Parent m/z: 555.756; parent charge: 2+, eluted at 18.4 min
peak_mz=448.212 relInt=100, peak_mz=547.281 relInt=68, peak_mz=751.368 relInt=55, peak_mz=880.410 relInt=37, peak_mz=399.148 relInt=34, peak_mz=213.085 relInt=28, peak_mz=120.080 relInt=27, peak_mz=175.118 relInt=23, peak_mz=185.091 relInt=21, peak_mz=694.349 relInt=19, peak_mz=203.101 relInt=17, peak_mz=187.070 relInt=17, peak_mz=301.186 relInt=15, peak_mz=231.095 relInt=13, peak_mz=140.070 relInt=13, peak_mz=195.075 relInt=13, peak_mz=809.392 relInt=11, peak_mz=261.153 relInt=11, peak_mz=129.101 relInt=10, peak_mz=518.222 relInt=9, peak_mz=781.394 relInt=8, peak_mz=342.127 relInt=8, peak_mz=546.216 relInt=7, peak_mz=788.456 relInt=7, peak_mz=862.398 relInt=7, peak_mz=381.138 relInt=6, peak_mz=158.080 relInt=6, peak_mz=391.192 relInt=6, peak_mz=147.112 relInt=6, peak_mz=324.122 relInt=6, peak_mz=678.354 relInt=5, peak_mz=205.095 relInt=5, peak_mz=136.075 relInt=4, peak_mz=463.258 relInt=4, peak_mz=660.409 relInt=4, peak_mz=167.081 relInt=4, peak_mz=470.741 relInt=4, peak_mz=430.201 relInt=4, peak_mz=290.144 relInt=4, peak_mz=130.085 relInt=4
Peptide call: ETEGFVGTDR, 99%
Modifications: none
Molecular formula: C46H71N13O19
Theoretical neutral mass: 1109.4989 Da
Explained intensity: 74%
Bond coverage: 8 of 9
Residues the ladder does not order: E1-T2
What each peak is: 120.080 = imm. F, 175.118 = y1, 187.070 = internal-EG, 203.101 = a2, 205.095 = internal-GF, 213.085 = b2-H2O, 231.095 = b2, 290.144 = y2, 342.127 = b3-H2O, 391.192 = y3, 399.148 = b4-H2O, 430.201 = y4-H2O, 448.212 = y4, 546.216 = b5-H2O, 547.281 = y5, 694.349 = y6, 751.368 = y7, 862.398 = y8-H2O, 880.410 = y8

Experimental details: The proteins had been digested by trypsin. Fragmentation was carried out by HCD, with Orbitrap Exploris 480 as the instrument.